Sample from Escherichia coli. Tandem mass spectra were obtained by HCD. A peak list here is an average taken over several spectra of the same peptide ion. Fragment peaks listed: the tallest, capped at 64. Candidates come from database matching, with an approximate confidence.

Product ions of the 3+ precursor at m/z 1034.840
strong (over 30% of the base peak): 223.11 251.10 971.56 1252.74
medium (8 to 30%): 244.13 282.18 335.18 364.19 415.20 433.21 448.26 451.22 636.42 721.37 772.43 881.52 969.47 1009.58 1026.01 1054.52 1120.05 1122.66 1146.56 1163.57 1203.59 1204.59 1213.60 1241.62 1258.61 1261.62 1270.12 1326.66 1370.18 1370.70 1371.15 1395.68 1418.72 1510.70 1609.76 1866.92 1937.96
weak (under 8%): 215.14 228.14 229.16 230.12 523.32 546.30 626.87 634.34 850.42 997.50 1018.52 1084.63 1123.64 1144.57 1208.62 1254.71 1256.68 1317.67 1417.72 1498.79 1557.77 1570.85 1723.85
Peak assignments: 335.18 y(3) | 448.26 y(4) | 634.34 y(5) | 721.37 y(6) | 850.42 y(7) | 997.50 y(8) | 1144.57 y(9) | 1258.61 y(10) | 1395.68 y(11) | 1510.70 y(12) | 1609.76 y(13) | 1866.92 y(16) | 1937.96 y(17) | 969.47 y(17) 2+ | 1026.01 y(18) 2+ | 1054.52 y(19) 2+ | 1120.05 y(20) 2+ | 1163.57 y(21) 2+ | 1241.62 y(23) 2+ | 1270.12 y(24) 2+ | 1326.66 y(25) 2+ | 1370.18 y(26) 2+ | 251.10 b(2) | 364.19 b(3) | 451.22 b(4) | 1204.59 y(22)-NH3 2+ | 1261.62 y(24)-NH3 2+ | 1317.67 y(25)-H2O 2+ | 1417.72 y(27)-H2O 2+ | 433.21 b(4)-H2O | 546.30 b(5)-H2O | 223.11 a(2) | 228.14 int LGG | 244.13 int GVS | 1370.70 y(26) 2+ iso1
Candidate peptides:
1) SYLSLGGVSMGIAGSIVDHNFFESWLGMK, 99%
Mods: none; Protein match: L-fucose isomerase (fucI, P69922); Organism: Escherichia coli